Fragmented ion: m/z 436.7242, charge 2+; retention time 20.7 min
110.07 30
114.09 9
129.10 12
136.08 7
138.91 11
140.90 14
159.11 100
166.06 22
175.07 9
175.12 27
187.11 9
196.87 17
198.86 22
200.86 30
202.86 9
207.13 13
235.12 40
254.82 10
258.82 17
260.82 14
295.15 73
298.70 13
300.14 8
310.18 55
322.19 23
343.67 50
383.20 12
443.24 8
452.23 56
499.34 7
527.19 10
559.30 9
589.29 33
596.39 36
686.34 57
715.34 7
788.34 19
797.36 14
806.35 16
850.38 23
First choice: SVPHYNR
Reliability: 0.95
Formula: C38H57N13O11
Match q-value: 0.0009
Precursor neutral mass: 871.434 Da
Stretches of unproven order: S1-V2, Y5-N6
Annotated peaks: 159.11 -> a2 | 295.15 -> y4^2+ | 686.34 -> y5 | 452.23 -> y3 | 343.67 -> y5^2+ | 235.12 -> int PH | 589.29 -> y4 | 110.07 -> immonium H | 175.12 -> y1 | 207.13 -> int PH-CO | 187.11 -> b2 | 136.08 -> immonium Y

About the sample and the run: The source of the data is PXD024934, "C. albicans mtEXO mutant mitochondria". The sample was obtained from Candida albicans. Experimental condition: material: isolated mitochondria; extract: FASP trypsin digest. Digest: trypsin. Fragment spectra were generated by HCD and measured on LTQ Orbitrap Elite.